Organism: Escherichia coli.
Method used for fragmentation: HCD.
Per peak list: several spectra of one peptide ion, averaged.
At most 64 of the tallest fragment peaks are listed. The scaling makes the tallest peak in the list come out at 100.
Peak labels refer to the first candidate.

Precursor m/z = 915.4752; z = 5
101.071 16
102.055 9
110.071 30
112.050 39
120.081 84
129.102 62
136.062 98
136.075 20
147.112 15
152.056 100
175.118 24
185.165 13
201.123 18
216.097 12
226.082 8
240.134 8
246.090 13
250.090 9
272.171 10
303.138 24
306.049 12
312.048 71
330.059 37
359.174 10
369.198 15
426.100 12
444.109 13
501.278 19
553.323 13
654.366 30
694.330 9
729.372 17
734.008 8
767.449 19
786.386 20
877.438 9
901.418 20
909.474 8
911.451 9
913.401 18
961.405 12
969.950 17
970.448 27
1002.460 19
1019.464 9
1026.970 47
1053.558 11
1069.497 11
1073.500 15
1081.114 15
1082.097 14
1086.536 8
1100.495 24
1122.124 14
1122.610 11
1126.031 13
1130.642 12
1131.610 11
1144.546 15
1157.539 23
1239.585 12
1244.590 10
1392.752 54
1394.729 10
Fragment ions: y1+ = 175.118; y3+ = 369.198; y5+ = 553.323; y6+ = 654.366; y7+ = 767.449; y13+ = 1392.752; y20++ = 1081.114; y21++ = 1130.642; b9+ = 961.405; b19++ = 913.401; b20++ = 969.950; b23++ = 1157.539; y21-NH3++ = 1122.124; imm. Q = 101.071; imm. E = 102.055; imm. H = 110.071; imm. F = 120.081; b20++ iso1 = 970.448; y21-NH3++ iso1 = 1122.610
Proposed peptides:
1. M[Oxidation]DGNKQEAALGAGAAHSEALN[Deamidated]FIVNTILAQKPELSAQLTAIGHR - 60%
2. M[Oxidation]DGNKQEAALGAGAAHSEALNFIVN[Deamidated]TILAQKPELSAQLTAIGHR - 25%
The fragments leave the site open.
Protein match: Acetate kinase (ackA, P0A6A3)
Position in protein: 48-91